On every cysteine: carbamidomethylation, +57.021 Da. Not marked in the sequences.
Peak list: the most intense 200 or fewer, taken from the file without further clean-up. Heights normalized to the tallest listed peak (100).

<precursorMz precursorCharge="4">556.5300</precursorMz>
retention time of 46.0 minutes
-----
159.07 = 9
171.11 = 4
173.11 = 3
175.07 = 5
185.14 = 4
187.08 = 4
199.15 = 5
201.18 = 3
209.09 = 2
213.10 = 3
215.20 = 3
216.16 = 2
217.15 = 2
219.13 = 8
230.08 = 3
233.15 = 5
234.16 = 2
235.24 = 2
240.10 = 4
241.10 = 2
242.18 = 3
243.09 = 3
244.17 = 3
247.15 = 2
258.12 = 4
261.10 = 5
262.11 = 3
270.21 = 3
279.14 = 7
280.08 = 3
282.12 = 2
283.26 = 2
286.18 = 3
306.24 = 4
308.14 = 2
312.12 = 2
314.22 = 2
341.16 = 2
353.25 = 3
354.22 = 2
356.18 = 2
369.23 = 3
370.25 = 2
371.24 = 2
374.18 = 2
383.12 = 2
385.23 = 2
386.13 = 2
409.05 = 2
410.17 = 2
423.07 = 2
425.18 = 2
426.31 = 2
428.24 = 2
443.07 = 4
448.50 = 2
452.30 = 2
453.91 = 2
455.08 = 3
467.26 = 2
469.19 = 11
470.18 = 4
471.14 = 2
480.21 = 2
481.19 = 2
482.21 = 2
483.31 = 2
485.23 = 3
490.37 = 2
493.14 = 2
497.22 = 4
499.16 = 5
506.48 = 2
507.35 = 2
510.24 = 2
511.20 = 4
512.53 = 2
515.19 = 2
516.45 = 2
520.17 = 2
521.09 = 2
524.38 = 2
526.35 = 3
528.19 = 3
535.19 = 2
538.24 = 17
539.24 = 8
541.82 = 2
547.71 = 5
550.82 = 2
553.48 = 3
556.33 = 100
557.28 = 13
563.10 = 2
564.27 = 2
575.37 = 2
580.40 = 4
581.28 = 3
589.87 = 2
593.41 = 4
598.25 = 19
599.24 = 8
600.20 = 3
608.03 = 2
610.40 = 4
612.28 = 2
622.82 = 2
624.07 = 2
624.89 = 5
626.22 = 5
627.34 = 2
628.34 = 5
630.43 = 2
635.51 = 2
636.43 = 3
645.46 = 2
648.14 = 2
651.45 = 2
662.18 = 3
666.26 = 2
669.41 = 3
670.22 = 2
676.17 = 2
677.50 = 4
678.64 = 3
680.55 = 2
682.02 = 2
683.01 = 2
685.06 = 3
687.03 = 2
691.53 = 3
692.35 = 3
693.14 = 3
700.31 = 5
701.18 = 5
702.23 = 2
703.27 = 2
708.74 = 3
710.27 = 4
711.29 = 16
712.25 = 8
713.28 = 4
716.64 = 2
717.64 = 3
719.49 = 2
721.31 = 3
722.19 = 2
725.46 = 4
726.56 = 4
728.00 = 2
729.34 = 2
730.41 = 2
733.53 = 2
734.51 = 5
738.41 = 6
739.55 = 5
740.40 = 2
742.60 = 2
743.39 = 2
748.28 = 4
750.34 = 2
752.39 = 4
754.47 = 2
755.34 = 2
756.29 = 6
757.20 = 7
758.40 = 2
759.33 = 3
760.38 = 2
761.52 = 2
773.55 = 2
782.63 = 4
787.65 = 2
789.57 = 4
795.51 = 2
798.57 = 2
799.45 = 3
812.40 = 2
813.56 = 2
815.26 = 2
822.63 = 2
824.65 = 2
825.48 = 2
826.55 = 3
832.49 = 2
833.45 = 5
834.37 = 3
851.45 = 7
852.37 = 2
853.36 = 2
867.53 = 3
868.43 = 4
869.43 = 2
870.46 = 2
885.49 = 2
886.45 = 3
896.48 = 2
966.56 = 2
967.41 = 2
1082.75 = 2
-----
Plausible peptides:
#1 EKEQLQEEKQELLEYMR (almost certain)
Modifications: none
Chemical formula: C95H155N25O34S
Calculated monoisotopic mass: 2222.0889 Da
Error: +0.9 ppm
Explained intensity: 14%
Cleavages seen: 9 of 16
Species: Homo sapiens
Precursor neutral mass: 2222.091 Da
Annotation: y1 175.07, a2 230.08, b2 258.12, y3 469.19, y3 13C 470.18, b4 515.19, y4 598.25, y4 13C 599.24, b5 628.34, y5 711.29, y5 13C 712.25, y11^2 734.51, b6-18 738.41, b12^2 757.20, b13^2 813.56, b7 885.49

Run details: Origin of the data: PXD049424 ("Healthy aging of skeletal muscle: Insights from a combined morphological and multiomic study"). Taxon: Homo sapiens. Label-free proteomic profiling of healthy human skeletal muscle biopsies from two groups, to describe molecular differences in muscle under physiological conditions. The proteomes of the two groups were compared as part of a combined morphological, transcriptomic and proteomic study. Recorded for this sample: material: skeletal muscle biopsy; clinical group: healthy (no neuromuscular disorder); extract: whole tissue protein lysate, tryptic digest. The digesting enzyme was trypsin. The peptide ions were fragmented by HCD; the mass spectrometer was Orbitrap Fusion Lumos. Expect fragment mass errors of up to 0.5 m/z.